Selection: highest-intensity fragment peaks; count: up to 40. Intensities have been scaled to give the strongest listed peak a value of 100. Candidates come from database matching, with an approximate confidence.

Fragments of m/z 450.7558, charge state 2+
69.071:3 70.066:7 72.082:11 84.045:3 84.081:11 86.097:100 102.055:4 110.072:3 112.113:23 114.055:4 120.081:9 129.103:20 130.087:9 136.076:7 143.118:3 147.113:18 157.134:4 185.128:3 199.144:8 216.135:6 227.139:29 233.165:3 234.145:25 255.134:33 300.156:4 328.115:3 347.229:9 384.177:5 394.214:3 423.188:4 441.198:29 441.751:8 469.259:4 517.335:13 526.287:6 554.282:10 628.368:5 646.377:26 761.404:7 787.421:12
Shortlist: {"[Delta:H(2)C(2)]-IDEGLLSK": "85%"}
Modified residues: an acetaldehyde adduct on the N-terminus; Calculated monoisotopic mass: 899.4964 Da; Mass error: +0.7 ppm; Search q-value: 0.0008; From protein: Dolichyl-diphosphooligosaccharide--protein glycosyltransferase subunit 2 (OstDelta, Q7K110); Location: 105-112
Assignments:
- y1, 147.113
- y2, 234.145
- y3, 347.229
- y5, 517.335
- y6, 646.377
- y7, 761.404
- b2, 255.134
- b3, 384.177
- b4, 441.198
- b5, 554.282
- y1-H2O, 129.103
- y1-NH3, 130.087
- y2-H2O, 216.135
- y6-H2O, 628.368
- b4-H2O, 423.188
- a1, 112.113
- a2, 227.139
- a5, 526.287
- p-H2O++, 441.751
- internal EGL, 300.156
- immonium E-H2O, 84.045
- immonium K-NH3, 84.081
- immonium L/I, 86.097
- immonium E, 102.055

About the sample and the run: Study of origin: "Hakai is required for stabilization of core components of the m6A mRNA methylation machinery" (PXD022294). Taxonomy: Drosophila melanogaster. Sample conditions: strain: S2R+; material: cells; silac mix: Hakai knockdown (heavy) vs lacZ control knockdown (light), forward. Proteins were cut into peptides with trypsin. Instrument: Q Exactive Plus; fragmentation: HCD.